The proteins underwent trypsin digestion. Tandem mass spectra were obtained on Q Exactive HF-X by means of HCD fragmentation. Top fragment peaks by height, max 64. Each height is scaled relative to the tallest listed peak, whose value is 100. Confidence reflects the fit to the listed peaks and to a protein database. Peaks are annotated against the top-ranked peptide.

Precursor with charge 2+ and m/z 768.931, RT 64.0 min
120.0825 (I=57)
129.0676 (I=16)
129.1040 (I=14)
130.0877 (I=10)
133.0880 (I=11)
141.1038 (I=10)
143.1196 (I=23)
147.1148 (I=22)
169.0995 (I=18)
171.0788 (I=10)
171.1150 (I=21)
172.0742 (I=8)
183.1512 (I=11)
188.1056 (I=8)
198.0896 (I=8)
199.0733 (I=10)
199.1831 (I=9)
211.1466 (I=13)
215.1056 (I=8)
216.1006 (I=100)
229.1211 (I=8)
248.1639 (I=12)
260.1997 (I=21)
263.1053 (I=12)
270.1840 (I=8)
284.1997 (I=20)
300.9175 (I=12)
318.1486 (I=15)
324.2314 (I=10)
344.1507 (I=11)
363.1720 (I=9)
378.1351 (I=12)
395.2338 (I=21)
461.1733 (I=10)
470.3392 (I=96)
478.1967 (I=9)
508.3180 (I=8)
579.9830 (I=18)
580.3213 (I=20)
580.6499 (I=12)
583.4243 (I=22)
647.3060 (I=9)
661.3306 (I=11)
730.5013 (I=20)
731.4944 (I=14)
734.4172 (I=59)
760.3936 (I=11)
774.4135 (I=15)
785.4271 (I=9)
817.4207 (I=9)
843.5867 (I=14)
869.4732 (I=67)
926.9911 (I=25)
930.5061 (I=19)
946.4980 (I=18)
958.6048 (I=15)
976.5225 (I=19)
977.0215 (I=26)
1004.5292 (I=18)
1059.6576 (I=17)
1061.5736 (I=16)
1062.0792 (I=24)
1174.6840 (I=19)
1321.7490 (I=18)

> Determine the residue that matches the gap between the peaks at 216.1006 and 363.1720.
They sit 147.0714 apart, and that matches phenylalanine (F) (residue mass 147.0684).

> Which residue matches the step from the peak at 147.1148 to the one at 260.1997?
Subtraction gives 113.0849, which matches the residue mass of leucine or isoleucine (L/I) (113.0841).

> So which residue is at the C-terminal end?
K (lysine).

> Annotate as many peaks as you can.
120.0825 imm(F), 129.1040 y1-H2O, 130.0877 y1-NH3, 147.1148 y1, 188.1056 a2, 198.0896 b2-H2O, 199.0733 b2-NH3, 216.1006 b2, 260.1997 y2, 324.2314 int(LPI), 363.1720 b3, 461.1733 b4-NH3, 470.3392 y4, 478.1967 b4, 583.4243 y5, 730.5013 y6, 843.5867 y7, 958.6048 y8, 1059.6576 y9, 1174.6840 y10, 1321.7490 y11

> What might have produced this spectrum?
TNFDTDLFLPIIK - 0.99

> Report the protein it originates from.
Alanine--tRNA ligase (alaS, A0AB35G0M1, Leuconostoc gelidum), residues 248 to 260; number of other genes with the same peptide: 1.

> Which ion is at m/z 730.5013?
The ion at m/z 730.5013 is y6, corresponding to the last 6 residues (FLPIIK), charge 1+.

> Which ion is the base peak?
m/z 216.1006 represents b2, namely the first 2 residues (TN), charge 1+.

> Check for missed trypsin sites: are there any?
No missed sites.